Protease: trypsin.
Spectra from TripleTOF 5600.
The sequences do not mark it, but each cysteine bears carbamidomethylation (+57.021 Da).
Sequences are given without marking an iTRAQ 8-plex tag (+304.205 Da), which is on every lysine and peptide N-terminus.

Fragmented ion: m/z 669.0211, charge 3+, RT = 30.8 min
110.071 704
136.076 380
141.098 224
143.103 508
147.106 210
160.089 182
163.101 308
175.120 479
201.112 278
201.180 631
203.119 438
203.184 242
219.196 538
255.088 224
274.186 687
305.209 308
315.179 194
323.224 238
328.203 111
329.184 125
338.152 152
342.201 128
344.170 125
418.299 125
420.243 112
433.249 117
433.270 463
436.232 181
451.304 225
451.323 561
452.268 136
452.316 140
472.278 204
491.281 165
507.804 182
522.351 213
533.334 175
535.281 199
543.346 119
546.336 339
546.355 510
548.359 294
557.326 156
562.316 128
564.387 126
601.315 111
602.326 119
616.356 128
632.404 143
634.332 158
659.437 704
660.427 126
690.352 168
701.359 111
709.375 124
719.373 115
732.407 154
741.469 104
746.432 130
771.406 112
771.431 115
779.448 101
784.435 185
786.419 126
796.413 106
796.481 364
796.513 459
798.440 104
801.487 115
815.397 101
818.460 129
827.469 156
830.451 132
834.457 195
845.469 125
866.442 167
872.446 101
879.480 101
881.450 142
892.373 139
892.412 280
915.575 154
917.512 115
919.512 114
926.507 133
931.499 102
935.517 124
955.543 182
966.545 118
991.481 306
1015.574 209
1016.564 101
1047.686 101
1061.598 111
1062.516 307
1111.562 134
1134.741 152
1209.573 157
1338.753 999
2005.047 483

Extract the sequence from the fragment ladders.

A precursor at m/z 669.0211 with charge 3+ means a neutral mass of 2004.041 Da.

Start at 19.018 (water plus a proton) and follow the y series from the C-terminus:
y1 175.120: +156.102 = R
y2 274.186: +99.066 = V
y ion 690.352: +416.166 = residues not identified by this step
y ion 892.412: +202.060 = tentatively A + M, or D + S, order unknown
y ion 991.481: +99.069 = V
y ion 1062.516: +71.035 = A
y ion 1209.573: +147.057 = F
From the final y ion to the full peptide (MH+): 795.48 = residues not identified by this step

b ladder (N-terminus first), start = proton (1.007):
b1 433.270: +432.263 = Q with the terminal +304.21
b2 546.355: +113.085 = L/I
b3 659.437: +113.082 = L/I
b4 796.513: +137.076 = H

The steps fix QLLHFAV(202.060 Da)(416.166 Da)VR, where a mass stands for residues that they leave open. Mass does not tell L from I, so L stands for either.

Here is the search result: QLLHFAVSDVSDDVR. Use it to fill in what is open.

202.060: SD, 202.059 by calculation
416.166: VSDD, 416.154 by calculation
Total: 2004.058 Da calculated, 2004.041 Da from the precursor.

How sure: secure, 99%
Ion assignments:
y1: 175.120
y2: 274.186
y6: 690.352
y8: 892.412
y9: 991.481
y10: 1062.516
y11: 1209.573
b1: 433.270
b2: 546.355
b3: 659.437
b4: 796.513
b5²⁺: 472.278
b6²⁺: 507.804
b13²⁺: 866.442
imm. H: 110.071